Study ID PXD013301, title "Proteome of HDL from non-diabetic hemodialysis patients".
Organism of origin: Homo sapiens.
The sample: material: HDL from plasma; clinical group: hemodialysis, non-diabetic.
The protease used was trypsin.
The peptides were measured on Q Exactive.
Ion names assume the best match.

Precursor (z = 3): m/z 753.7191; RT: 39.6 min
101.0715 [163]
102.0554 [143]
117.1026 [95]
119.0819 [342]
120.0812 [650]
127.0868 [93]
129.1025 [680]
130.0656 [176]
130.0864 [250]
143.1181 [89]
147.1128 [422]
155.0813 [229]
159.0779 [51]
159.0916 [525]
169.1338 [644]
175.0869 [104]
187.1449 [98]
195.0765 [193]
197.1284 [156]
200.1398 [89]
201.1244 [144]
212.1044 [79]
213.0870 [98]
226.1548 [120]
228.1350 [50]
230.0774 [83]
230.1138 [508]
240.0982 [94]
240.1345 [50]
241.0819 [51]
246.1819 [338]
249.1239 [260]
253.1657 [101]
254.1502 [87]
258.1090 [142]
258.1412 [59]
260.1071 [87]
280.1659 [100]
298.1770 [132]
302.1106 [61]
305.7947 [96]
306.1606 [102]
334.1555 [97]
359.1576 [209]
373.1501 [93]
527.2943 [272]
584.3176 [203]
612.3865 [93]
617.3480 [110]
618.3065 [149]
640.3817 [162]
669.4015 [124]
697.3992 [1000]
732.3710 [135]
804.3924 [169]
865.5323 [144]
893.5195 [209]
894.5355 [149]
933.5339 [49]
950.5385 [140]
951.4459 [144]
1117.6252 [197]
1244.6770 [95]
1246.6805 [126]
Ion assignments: y1 at 147.1128; y5 at 618.3065; y6 at 804.3924; y7 at 951.4459; b4 at 527.2943; b5 at 640.3817; b6 at 697.3992; b8 at 893.5195; y1-H2O at 129.1025; y1-NH3 at 130.0864; y2-H2O at 258.1412; y2-NH3++ at 130.0656; b2-NH3 at 253.1657; b2-NH3++ at 127.0868; a5 at 612.3865; a6 at 669.4015; internal-GPV at 254.1502; internal-PVT-H2O at 280.1659; internal-PVT at 298.1770; Q immonium at 101.0715; E immonium at 102.0554; F immonium at 120.0812; W immonium at 159.0916
Candidate peptides: {"LREQLGPVTQE(+57.02)FWDNLEK": "30%", "none of these": "70%"}
Precursor neutral mass: 2258.135 Da